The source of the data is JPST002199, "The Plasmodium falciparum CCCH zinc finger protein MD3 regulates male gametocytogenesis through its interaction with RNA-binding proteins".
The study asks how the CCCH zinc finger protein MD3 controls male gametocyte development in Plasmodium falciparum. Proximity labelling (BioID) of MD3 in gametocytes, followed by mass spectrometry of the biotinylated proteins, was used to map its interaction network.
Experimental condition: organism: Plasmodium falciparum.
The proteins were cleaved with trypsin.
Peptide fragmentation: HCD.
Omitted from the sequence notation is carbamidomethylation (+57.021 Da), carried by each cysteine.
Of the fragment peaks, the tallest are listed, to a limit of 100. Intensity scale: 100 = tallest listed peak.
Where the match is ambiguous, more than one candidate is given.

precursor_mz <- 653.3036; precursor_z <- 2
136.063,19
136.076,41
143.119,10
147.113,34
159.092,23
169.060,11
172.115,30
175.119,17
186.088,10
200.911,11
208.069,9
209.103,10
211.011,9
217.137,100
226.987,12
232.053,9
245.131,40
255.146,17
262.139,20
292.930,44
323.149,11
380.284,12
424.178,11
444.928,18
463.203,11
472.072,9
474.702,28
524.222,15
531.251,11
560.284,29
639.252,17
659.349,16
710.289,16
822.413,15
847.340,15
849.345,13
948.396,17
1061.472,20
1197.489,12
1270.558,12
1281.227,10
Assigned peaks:
147.113	y(1) +K
262.139	y(2) +D
524.222	y(4) +MM
639.252	y(5) +D
710.289	y(6) +A
847.340	y(7) +H
424.178	y(7)^2+
948.396	y(8) +T
474.702	y(8)^2+
1061.472	y(9) +L
531.251	y(9)^2+
245.131	b(2) +MI
217.137	a(2)
209.103	int. HA
First choice: MILTHADMMDK (99%)
Mods: none
Elemental formula: C54H92N14O17S3
Theoretical neutral mass: 1304.5927 Da
Explained intensity: 45%
Bonds covered: 8 of 10
Observed mass: 1304.593 Da
Stretches of unproven order: M1-I2